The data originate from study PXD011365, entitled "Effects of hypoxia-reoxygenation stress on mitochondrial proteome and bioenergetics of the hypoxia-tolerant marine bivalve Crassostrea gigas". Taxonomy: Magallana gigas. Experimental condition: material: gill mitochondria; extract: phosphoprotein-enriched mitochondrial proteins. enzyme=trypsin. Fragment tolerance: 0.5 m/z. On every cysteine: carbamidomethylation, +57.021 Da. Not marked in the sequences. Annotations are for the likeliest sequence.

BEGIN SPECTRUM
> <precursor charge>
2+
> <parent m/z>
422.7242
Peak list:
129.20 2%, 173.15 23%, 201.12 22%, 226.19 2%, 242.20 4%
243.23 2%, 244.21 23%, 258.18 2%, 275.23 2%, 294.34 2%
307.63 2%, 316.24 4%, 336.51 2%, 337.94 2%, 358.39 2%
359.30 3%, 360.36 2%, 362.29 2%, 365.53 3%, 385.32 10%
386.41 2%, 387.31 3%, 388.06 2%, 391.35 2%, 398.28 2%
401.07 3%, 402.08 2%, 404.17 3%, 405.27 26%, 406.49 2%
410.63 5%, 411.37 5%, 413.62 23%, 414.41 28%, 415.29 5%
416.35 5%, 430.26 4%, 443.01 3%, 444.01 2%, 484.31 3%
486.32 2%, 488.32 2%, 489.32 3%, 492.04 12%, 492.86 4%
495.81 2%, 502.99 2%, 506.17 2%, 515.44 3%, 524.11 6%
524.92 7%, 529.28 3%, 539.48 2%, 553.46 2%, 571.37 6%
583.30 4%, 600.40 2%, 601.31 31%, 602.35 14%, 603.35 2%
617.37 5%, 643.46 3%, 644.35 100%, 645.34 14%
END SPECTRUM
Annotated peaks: 244.21: y2 +PK; 359.30: y3 +D; 430.26: y4 +A; 529.28: y5 +V; 644.35: y6 +D; 201.12: b2 +TV; 316.24: b3 +D; 415.29: b4 +V; 486.32: b5 +A; 601.31: b6 +D; 583.30: b6-H2O; 173.15: a2; 413.62: parent-H2O^2; 602.35: b6 isotope; 645.34: y6 isotope
What it could be:
1. TVDVADPK (0.99)
Modifications: none; Elemental formula: C36H61N9O14; Monoisotopic mass: 843.4338 Da; Error: +0.1 ppm; Intensity explained: 57%; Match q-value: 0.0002; Measured neutral mass: 843.434 Da